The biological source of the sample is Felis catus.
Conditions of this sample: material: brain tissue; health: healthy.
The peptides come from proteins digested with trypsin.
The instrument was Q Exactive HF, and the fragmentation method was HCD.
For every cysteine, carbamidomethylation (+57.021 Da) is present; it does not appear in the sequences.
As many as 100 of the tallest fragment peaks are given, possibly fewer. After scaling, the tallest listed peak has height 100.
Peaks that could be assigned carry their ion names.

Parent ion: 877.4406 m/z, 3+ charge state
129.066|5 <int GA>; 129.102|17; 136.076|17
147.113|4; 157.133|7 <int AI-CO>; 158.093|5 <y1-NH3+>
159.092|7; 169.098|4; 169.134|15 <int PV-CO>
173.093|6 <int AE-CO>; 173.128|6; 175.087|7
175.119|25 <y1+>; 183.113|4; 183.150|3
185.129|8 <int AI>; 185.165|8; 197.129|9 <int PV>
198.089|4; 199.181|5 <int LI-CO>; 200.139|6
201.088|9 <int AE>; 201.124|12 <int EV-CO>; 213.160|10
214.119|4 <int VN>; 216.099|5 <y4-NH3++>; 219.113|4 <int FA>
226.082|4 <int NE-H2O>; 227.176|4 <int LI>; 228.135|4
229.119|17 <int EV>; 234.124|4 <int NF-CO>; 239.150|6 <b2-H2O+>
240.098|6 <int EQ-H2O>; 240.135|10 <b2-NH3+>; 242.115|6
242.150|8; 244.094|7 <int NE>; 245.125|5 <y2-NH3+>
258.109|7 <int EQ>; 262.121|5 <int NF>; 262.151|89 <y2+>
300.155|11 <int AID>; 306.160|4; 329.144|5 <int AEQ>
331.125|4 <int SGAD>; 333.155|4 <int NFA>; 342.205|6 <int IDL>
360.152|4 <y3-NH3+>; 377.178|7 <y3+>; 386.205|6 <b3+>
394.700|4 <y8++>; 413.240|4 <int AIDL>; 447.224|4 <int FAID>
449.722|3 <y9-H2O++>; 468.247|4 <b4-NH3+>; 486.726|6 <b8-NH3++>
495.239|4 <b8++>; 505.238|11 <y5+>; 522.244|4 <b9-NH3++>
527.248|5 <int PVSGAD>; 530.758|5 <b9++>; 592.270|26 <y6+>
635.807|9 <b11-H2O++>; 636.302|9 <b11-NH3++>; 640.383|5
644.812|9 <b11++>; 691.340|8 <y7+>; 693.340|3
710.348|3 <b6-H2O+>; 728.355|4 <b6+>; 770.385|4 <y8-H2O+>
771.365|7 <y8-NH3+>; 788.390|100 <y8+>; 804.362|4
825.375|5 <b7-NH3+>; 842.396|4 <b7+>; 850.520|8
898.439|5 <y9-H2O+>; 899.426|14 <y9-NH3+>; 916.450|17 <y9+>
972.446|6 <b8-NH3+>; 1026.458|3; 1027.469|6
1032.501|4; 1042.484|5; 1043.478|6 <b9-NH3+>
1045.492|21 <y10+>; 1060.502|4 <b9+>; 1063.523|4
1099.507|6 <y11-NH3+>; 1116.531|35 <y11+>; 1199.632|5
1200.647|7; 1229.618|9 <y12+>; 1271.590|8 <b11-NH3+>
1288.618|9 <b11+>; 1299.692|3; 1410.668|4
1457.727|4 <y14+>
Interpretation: QKEVNENFAIDLIAEQPVSGADSR (prob. 99%)
Mods: none | Error: +0.6 ppm | Share of listed intensity explained: 80% | Bonds covered: 18 of 23 | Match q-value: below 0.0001 | From protein: NADH dehydrogenase [ubiquinone] iron-sulfur protein 6, mitochondrial (NDUFS6, A0ABI7VNU6) | Neutral mass: 2629.300 Da